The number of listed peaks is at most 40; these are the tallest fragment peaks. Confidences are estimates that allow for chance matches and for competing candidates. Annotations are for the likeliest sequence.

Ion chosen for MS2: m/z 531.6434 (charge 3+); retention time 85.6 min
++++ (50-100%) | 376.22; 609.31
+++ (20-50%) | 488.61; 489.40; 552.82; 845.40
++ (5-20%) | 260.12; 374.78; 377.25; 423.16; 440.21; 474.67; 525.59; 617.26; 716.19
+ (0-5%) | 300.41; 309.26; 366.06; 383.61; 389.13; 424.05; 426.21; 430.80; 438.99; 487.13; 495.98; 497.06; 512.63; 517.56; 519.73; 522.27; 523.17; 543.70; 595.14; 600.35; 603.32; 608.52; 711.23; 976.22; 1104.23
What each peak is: 309.26 [y3^2], 374.78 [y4^2], 376.22 [y1], 377.25 [y1 iso1], 423.16 [b5^2], 488.61 [b6^2], 489.40 [y2], 552.82 [b7^2 or y7^2], 603.32 [b3], 609.31 [b8^2], 617.26 [y3 or y8^2], 716.19 [b4], 845.40 [b5]
Candidates: {"[TMT6plex]-MEILEMQLK[TMT6plex]": 0.99}
Modifications: a TMT 6/10/11-plex tag on the N-terminus and a TMT 6/10/11-plex tag on K9
Elemental formula: C65[13C]8H127N13[15N]2O19S2
Error: +0.0 ppm
Backbone bonds with an ion: 6 of 8
From protein: Tropomyosin alpha-4 chain (Tpm4, Q6IRU2)
Measured neutral mass: 1591.908 Da
Order taken from the database: M1-I3

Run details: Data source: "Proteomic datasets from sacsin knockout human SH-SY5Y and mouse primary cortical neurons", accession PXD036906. Material from Mus musculus was analysed. Digestion was done with trypsin. These are CID spectra. Low-resolution MS/MS; allow 0.5 m/z on fragment masses.